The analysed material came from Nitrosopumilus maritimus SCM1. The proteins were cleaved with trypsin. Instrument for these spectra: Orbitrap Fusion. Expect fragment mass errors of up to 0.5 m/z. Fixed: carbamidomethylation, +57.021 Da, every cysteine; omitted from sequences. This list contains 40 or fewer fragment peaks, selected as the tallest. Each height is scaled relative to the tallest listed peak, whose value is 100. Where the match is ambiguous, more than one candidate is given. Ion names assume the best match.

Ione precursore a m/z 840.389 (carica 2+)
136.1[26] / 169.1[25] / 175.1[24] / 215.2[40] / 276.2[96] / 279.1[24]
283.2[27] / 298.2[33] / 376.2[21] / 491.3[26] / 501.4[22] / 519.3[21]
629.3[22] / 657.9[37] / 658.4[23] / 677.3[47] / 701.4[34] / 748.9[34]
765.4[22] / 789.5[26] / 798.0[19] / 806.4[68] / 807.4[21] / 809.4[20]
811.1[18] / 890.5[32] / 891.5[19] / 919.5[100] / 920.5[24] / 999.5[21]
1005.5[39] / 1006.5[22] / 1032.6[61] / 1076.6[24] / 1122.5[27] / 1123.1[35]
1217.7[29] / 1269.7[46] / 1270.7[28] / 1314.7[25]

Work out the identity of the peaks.
175.1,y1
279.1,b2
376.2,y3
491.3,y4
657.9,y11^2
677.3,y5
701.4,y12^2
806.4,y6
807.4,y6+i
919.5,y7
920.5,y7+i
1032.6,y8
1217.7,y10
1314.7,y11

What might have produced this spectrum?
YDSPGQILEWDNSR
P(correct): 99%
Close rivals: none

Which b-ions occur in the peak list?
b2.

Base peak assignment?
The peak at m/z 919.5 comes from y7, that is, the last 7 residues (LEWDNSR), charge 1+.

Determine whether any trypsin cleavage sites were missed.
The peptide contains none.

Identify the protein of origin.
Propanoyl-CoA C-acyltransferase (Nmar_0841, A9A5M6), residues 112 to 125.